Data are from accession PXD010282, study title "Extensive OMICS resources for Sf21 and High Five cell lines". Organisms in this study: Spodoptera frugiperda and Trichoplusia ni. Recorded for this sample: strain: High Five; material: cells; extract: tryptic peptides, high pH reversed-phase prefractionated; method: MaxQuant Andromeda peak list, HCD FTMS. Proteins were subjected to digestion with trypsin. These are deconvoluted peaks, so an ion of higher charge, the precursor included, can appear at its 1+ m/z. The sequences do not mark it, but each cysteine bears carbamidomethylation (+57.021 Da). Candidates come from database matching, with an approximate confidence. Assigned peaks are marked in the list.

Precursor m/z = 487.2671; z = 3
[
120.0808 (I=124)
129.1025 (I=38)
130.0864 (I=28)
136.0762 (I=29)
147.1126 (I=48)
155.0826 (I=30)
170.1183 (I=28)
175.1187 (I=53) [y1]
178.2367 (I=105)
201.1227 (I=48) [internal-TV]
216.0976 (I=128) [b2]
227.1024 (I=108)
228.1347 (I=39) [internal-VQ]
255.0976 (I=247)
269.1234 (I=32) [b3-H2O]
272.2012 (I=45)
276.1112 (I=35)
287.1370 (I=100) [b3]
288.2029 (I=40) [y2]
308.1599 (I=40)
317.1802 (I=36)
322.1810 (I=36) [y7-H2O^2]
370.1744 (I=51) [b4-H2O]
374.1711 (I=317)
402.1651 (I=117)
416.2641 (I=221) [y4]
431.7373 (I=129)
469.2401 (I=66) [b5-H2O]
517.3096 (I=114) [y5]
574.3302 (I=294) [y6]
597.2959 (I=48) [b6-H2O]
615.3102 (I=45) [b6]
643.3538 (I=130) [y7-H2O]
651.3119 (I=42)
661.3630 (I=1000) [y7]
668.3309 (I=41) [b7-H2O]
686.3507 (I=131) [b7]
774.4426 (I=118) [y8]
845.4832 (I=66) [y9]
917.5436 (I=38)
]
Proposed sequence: TNATVQALSGTGALR
Confidence in the match: 0.99
Not ruled out: none
PTMs: none
Formula: C60H106N20O22
Monoisotopic mass: 1458.7791 Da
Error: +0.3 ppm
Intensity explained: 64%
Backbone bonds with an ion: 10 of 14
Protein match: Aspartate aminotransferase (LOC113493187, A0A7E5VEX4)
Taxon: Trichoplusia ni